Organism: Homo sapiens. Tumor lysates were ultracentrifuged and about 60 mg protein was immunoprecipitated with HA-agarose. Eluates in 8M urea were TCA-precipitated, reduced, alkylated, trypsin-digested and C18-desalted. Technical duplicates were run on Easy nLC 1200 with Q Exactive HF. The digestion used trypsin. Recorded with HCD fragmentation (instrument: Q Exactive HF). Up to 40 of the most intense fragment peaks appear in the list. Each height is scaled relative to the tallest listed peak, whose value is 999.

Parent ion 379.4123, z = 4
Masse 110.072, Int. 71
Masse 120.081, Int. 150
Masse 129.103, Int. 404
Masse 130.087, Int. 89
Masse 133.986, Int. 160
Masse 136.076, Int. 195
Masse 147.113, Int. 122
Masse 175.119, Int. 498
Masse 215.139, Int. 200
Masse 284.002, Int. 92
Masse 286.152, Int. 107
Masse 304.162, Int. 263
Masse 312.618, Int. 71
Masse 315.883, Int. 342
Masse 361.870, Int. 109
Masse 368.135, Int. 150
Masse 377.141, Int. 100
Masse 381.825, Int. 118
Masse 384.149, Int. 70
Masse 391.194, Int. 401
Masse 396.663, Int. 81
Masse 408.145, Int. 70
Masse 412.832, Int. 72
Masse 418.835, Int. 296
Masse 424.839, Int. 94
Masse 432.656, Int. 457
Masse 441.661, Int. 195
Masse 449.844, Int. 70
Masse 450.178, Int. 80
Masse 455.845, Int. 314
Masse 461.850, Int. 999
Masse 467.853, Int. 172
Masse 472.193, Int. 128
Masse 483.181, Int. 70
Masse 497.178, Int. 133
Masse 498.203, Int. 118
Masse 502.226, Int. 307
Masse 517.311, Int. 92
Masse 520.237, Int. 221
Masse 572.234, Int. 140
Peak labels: y1 +R at 175.12 | y2 +E at 304.16 | y3 +S at 391.19 | y4 +E at 520.24 | y7++ +AAD[+37.9469] at 408.15 | y8++ +K at 472.19 | y10++ +AE at 572.23 | y10+++ at 381.83 | y11+++ +E at 424.84 | y12+++ +E at 467.85 | b9++ at 498.20 | y2-H2O at 286.15 | y4-H2O at 502.23 | a2 at 215.14
Proposed peptide: LEEAEKAADESER with a calcium ion in place of two protons (+37.947 Da) (unlocalised)
ID confidence: good, 90%
Competing matches: none in contention
Observed mass: 1513.620 Da